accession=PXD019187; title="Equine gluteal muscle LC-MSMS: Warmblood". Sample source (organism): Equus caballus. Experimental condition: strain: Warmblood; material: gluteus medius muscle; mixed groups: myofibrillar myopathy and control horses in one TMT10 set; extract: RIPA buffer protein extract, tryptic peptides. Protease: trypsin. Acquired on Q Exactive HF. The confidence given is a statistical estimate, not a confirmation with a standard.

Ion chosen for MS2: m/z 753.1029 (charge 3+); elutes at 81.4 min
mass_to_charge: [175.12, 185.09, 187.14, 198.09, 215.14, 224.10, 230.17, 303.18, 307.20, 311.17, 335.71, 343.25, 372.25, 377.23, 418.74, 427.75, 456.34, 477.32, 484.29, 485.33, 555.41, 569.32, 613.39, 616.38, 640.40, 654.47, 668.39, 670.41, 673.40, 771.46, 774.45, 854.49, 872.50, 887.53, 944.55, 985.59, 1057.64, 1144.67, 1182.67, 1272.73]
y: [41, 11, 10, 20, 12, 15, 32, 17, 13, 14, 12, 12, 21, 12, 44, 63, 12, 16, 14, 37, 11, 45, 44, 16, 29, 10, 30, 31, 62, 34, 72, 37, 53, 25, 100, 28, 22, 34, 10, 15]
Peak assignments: y1 +R = 175.12; y6 = 616.38; y7 +G = 673.40; y8 +T = 774.45; y9 +L = 887.53; y10 +G = 944.55; y11 +L = 1057.64; y12 +S = 1144.67; y13 +Q = 1272.73; b2 +[+229.1629]-AA = 372.25; b3 +L = 485.33; b4 +Q = 613.39; b5 +G = 670.41; b6 +T = 771.46; b7 +T = 872.50; b8 +L = 985.59; b7-H2O = 854.49; b10-H2O = 1182.67; int TL-CO = 187.14; int TL = 215.14; tag ion = 230.17
Best hit: [+229.1629]-AALQGTTLQSLGLTGGSAIIR, probability 0.99
Modifications: a TMT 6/10/11-plex tag on the N-terminus
Formula: C95[13C]4H174N27[15N]O31
Theoretical neutral mass: 2256.3004 Da
Precursor mass error: -6.0 ppm
Cleavages seen: 15 of 20
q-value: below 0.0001
Order not shown by the fragments: A1-A2, G16-I20